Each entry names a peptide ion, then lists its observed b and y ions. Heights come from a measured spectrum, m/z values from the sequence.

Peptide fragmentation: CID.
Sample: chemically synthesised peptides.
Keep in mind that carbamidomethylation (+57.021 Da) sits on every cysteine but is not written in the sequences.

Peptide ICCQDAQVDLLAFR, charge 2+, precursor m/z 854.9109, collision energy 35
274.122: 9 = b2, 322.187: 26 = y2, 393.224: 68 = y3, 417.248: 1 = y7^2, 434.153: 10 = b3, 481.277: 1 = y8^2
506.309: 47 = y4, 516.795: 1 = y9^2, 562.211: 7 = b4, 574.309: 1 = y10^2, 619.393: 34 = y5, 638.338: 1 = y11^2
677.238: 24 = b5, 718.354: 56 = y12^2, 734.420: 100 = y6, 748.275: 15 = b6, 798.369: 42 = y13^2, 833.488: 72 = y7
876.334: 18 = b7, 961.547: 64 = y8, 975.402: 40 = b8, 1032.584: 57 = y9, 1090.429: 19 = b9, 1147.611: 56 = y10
1203.513: 28 = b10, 1275.669: 30 = y11, 1316.597: 48 = b11, 1387.634: 24 = b12, 1435.700: 66 = y12, 1534.703: 15 = b13
1595.730: 1 = y13

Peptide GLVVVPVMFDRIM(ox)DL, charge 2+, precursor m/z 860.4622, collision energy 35
247.129: 1 = y2, 270.181: 6 = b3, 369.250: 17 = b4, 394.164: 4 = y3, 463.226: 1 = y7^2, 468.318: 26 = b5
507.248: 2 = y4, 565.371: 2 = b6, 578.280: 1 = y9^2, 607.342: 1 = b11^2, 626.807: 10 = y10^2, 663.349: 3 = y5
664.439: 4 = b7, 676.341: 7 = y11^2, 725.875: 5 = y12^2, 737.401: 9 = b13^2, 775.409: 3 = y13^2, 778.376: 5 = y6
794.915: 4 = b14^2, 795.480: 18 = b8, 925.445: 8 = y7, 942.548: 3 = b9, 1056.485: 7 = y8, 1057.575: 6 = b10
1155.554: 2 = y9, 1213.676: 3 = b11, 1252.606: 100 = y10, 1326.760: 8 = b12, 1351.675: 9 = y11, 1450.743: 3 = y12
1473.796: 1 = b13, 1549.812: 1 = y13, 1588.823: 1 = b14

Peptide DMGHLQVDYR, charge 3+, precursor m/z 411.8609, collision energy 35
175.119: 5 = y1, 221.081: 1 = b4^2, 227.108: 4 = y3^2, 247.075: 7 = b2, 276.642: 5 = y4^2, 304.096: 2 = b3
338.182: 26 = y2, 341.652: 13 = b6^2, 391.187: 12 = b7^2, 397.214: 15 = y6^2, 441.155: 2 = b4, 448.700: 8 = b8^2
453.209: 22 = y3, 494.254: 100 = y8^2, 530.232: 1 = b9^2, 552.278: 21 = y4, 554.239: 3 = b5, 559.774: 8 = y9^2
680.336: 1 = y5, 682.298: 7 = b6, 781.366: 1 = b7, 793.420: 1 = y6, 896.393: 1 = b8

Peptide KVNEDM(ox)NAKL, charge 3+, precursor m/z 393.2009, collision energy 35
132.102: 26 = y1, 166.121: 1 = y3^2, 223.142: 4 = y4^2, 228.171: 11 = b2, 236.132: 1 = b4^2, 260.197: 26 = y2
293.645: 12 = b5^2, 296.660: 26 = y5^2, 331.234: 24 = y3, 342.214: 11 = b3, 354.173: 20 = y6^2, 367.163: 69 = b6^2
418.695: 8 = y7^2, 424.184: 16 = b7^2, 445.277: 70 = y4, 459.703: 24 = b8^2, 471.256: 15 = b4, 475.716: 17 = y8^2
523.750: 100 = b9^2, 586.283: 21 = b5, 592.312: 12 = y5, 707.339: 1 = y6, 733.319: 3 = b6, 847.361: 1 = b7
918.399: 14 = b8

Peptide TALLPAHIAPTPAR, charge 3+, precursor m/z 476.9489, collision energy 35
172.108: 1 = y3^2, 173.092: 9 = b2, 175.119: 1 = y1, 222.632: 1 = y4^2, 246.156: 1 = y2, 271.158: 1 = y5^2
286.176: 8 = b3, 306.677: 1 = y6^2, 343.209: 1 = y3, 352.708: 1 = b7^2, 363.219: 1 = y7^2, 399.260: 7 = b4
409.250: 1 = b8^2, 431.748: 1 = y8^2, 444.257: 1 = y4, 444.769: 11 = b9^2, 467.267: 1 = y9^2, 493.295: 1 = b10^2
496.313: 1 = b5, 515.793: 25 = y10^2, 541.309: 8 = y5, 543.819: 1 = b11^2, 567.350: 1 = b6, 572.335: 19 = y11^2
592.345: 1 = b12^2, 612.346: 2 = y6, 627.864: 1 = b13^2, 628.877: 100 = y12^2, 664.396: 2 = y13^2, 704.409: 1 = b7
725.430: 1 = y7, 817.493: 1 = b8, 862.489: 1 = y8, 888.530: 1 = b9, 1030.579: 1 = y10, 1086.631: 1 = b11

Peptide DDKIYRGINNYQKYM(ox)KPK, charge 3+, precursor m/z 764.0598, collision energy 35
231.061: 1 = b2, 244.166: 14 = y2, 260.152: 1 = y4^2, 318.155: 1 = b5^2, 359.156: 4 = b3, 372.261: 6 = y3
396.206: 1 = b6^2, 405.731: 4 = y6^2, 469.760: 1 = y7^2, 472.240: 16 = b4, 481.259: 1 = b8^2, 519.296: 8 = y4
551.292: 4 = y8^2, 595.302: 12 = b10^2, 608.313: 9 = y9^2, 635.304: 6 = b5, 665.335: 9 = y10^2, 676.833: 19 = b11^2
682.359: 85 = y5, 721.877: 29 = y11^2, 740.863: 15 = b12^2, 750.387: 9 = y12^2, 791.405: 8 = b6, 804.910: 34 = b13^2
810.454: 29 = y6, 828.438: 10 = y13^2, 848.426: 4 = b7, 886.442: 18 = b14^2, 909.970: 50 = y14^2, 938.513: 18 = y7
959.959: 13 = b15^2, 961.510: 14 = b8, 966.512: 55 = y15^2, 1024.007: 100 = b16^2, 1030.559: 5 = y16^2, 1072.533: 8 = b17^2
1075.553: 9 = b9, 1101.576: 5 = y8, 1189.596: 8 = b10, 1215.619: 3 = y9, 1329.662: 2 = y10, 1352.659: 7 = b11
1442.746: 1 = y11, 1480.718: 5 = b12, 1499.767: 1 = y12, 1608.813: 2 = b13, 1771.876: 1 = b14, 1932.016: 1 = y15

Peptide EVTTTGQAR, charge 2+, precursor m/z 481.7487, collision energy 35
175.119: 16 = y1, 216.122: 4 = y4^2, 229.118: 12 = b2, 246.156: 35 = y2, 330.166: 2 = b3, 367.693: 35 = y7^2
374.215: 13 = y3, 417.227: 23 = y8^2, 431.214: 100 = b4, 431.236: 100 = y4, 532.261: 61 = b5, 532.284: 61 = y5
633.331: 35 = y6, 717.341: 7 = b7, 734.379: 51 = y7, 788.378: 7 = b8, 833.448: 14 = y8

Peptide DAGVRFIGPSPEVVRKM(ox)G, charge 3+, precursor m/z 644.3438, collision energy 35
187.071: 1 = b2, 223.075: 2 = y2, 244.093: 3 = b3, 250.135: 1 = b5^2, 254.139: 1 = y4^2, 303.673: 1 = y5^2
343.161: 2 = b4, 351.170: 2 = y3, 353.207: 9 = y6^2, 380.211: 1 = b7^2, 408.722: 2 = b8^2, 417.729: 2 = y7^2
457.248: 6 = b9^2, 466.255: 79 = y8^2, 499.262: 5 = b5, 500.764: 5 = b10^2, 507.271: 7 = y4, 509.771: 2 = y9^2
549.291: 8 = b11^2, 558.298: 9 = y10^2, 586.808: 17 = y11^2, 606.339: 100 = y5, 613.812: 8 = b12^2, 646.331: 1 = b6
663.346: 2 = b13^2, 705.408: 22 = y6, 716.884: 3 = y13^2, 759.415: 26 = b7, 790.931: 9 = b15^2, 794.935: 10 = y14^2
816.436: 34 = b8, 834.450: 13 = y7, 844.469: 5 = y15^2, 854.978: 34 = b16^2, 872.980: 24 = y16^2, 913.489: 2 = b9
928.496: 1 = b17^2, 931.503: 40 = y8, 1000.521: 44 = b10, 1018.535: 8 = y9, 1097.574: 1 = b11, 1115.588: 1 = y10
1172.609: 2 = y11, 1226.616: 4 = b12, 1285.693: 1 = y12, 1325.685: 1 = b13

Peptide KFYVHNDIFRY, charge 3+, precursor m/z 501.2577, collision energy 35
182.081: 2 = y1, 220.121: 1 = b3^2, 243.129: 1 = y3^2, 276.171: 1 = b2, 338.182: 8 = y2, 338.184: 8 = b5^2
357.184: 1 = y5^2, 395.206: 8 = b6^2, 414.206: 2 = y6^2, 439.234: 1 = b3, 452.719: 11 = b7^2, 482.735: 11 = y7^2
485.251: 15 = y3, 509.261: 1 = b8^2, 532.270: 7 = y8^2, 538.302: 4 = b4, 582.795: 1 = b9^2, 598.335: 12 = y4
613.801: 24 = y9^2, 675.361: 4 = b5, 687.336: 100 = y10^2, 713.362: 8 = y5, 789.404: 1 = b6, 827.405: 9 = y6
904.431: 1 = b7, 964.464: 1 = y7, 1063.532: 1 = y8